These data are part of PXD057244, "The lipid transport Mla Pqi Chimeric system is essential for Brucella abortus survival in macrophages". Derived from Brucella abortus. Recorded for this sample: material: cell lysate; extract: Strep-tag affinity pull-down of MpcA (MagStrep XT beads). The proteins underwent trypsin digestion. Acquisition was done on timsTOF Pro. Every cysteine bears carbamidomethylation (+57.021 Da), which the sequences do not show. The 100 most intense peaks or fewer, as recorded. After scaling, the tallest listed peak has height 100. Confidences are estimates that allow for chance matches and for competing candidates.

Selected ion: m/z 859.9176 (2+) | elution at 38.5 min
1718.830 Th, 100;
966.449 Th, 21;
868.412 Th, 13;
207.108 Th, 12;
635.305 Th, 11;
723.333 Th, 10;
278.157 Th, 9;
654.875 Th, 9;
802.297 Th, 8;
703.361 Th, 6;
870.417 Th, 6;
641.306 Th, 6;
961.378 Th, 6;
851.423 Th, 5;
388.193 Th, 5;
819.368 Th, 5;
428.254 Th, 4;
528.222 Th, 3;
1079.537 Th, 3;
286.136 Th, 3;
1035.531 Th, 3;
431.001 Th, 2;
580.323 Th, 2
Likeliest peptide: AYEYLIDKFADDAGK [0.90]
Modified residues: none; Monoisotopic mass: 1717.8199 Da; Precursor mass error: +0.4 ppm; Backbone bonds with an ion: 4 of 14; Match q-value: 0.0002; Source protein: site-specific DNA-methyltransferase (adenine-specific) (hsdM, Q578W4); Order taken from the database: A1-L5, F9-K15
Peak assignments:
1718.830	p
966.449	y(9)
868.412	b(7)
723.333	y(7)
851.423	y(8)
1079.537	y(10)